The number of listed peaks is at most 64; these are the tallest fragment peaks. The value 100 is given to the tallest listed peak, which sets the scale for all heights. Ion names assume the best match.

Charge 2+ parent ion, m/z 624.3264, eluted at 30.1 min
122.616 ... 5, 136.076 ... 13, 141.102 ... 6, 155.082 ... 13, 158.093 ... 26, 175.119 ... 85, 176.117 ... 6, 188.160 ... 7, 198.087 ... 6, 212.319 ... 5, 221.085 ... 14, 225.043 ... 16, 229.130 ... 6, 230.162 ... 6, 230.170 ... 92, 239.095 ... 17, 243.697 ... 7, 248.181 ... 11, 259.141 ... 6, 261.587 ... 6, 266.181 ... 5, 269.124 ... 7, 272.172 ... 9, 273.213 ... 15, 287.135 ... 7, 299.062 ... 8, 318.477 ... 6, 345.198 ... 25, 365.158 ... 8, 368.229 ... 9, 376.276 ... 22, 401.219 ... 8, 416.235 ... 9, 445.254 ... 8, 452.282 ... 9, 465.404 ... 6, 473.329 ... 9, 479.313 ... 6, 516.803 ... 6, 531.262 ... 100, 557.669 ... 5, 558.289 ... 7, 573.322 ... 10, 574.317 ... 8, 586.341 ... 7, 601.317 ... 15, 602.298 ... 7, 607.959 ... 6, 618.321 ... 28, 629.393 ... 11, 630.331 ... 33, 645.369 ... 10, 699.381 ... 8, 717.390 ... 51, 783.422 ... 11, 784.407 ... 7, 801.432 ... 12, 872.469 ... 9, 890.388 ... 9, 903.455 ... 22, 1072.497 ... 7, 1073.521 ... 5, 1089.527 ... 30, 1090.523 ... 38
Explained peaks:
175.12  y(1)+ +R
618.32  y(6)+
717.39  y(7)+ +V
903.46  y(9)+ +AD
345.20  b(1)+ +[TMT6plex]-D
416.24  b(2)+ +A
531.26  b(3)+ +D
630.33  b(4)+ +V
784.41  b(6)+ +PG
158.09  y(1)-NH3+
259.14  y(2)-NH3+
699.38  y(7)-H2O+
155.08  internal-PG
230.17  tag ion
Putative peptide: [TMT6plex]-DADVPGTSTR
Est. probability: 99%
Modified residues: a TMT 6/10/11-plex tag on the N-terminus; Molecular formula: C48[13C]4H87N14[15N]O20; Monoisotopic mass: 1246.6356 Da; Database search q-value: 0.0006; Protein match: PH-interacting protein (Phip, Q8VDD9); Residues: 1289-1298

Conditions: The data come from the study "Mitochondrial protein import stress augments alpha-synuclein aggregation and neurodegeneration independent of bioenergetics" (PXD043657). Organism of origin: Mus musculus. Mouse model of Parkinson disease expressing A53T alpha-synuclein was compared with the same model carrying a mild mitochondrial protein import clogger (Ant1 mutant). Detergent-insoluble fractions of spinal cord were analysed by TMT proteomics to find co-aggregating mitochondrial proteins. Triton X-100 insoluble spinal cord fraction, EasyPep trypsin/Lys-C digestion, TMT labelling, pooled, high-pH reversed-phase fractionation into 8 fractions, 135 min nanoLC gradient, Orbitrap Fusion Lumos, MS2 at 50k resolution. Digested with trypsin. MS/MS acquired on Orbitrap Fusion Lumos.